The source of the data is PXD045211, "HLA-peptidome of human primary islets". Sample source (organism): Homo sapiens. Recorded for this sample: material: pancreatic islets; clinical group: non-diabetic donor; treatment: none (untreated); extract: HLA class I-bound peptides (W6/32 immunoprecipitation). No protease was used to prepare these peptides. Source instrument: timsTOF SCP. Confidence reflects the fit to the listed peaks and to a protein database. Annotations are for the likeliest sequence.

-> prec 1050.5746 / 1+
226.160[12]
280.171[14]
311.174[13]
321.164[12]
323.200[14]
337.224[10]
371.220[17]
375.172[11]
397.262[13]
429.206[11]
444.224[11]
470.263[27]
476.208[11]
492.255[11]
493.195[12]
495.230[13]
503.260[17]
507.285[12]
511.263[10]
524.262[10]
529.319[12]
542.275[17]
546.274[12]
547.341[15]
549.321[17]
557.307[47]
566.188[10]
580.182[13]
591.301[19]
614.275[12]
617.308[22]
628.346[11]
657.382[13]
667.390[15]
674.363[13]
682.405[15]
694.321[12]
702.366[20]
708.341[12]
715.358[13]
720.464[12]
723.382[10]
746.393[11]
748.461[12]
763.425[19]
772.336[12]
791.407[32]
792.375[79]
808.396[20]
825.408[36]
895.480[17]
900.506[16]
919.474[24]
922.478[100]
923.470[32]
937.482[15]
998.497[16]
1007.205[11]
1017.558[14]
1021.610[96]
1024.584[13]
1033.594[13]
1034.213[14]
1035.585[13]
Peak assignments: y7 (825.41); y8 +P (922.48); b2 +KP (226.16); b3 +P (323.20); b4 +F (470.26); b5 +S (557.31); b7 +YA (791.41); b8 +Q (919.47); y7-NH3 (808.40); b6-H2O (702.37); a5 (529.32); int. PPFS (429.21); int. PFSY (495.23); int. PFSYAQ (694.32); y8 13C (923.47)
Likeliest peptide: KPPFSYAQL
How sure: confident, 99%
Modified residues: none
Molecular formula: C51H75N11O13
Calculated mass: 1049.5546 Da
Mass error: +12.1 ppm
Bond coverage: 7 of 8
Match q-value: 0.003
From protein: Forkhead box protein K1 (FOXK1, P85037)
Location: 305-313
Precursor neutral mass: 1049.567 Da
Order not shown by the fragments: Y6-A7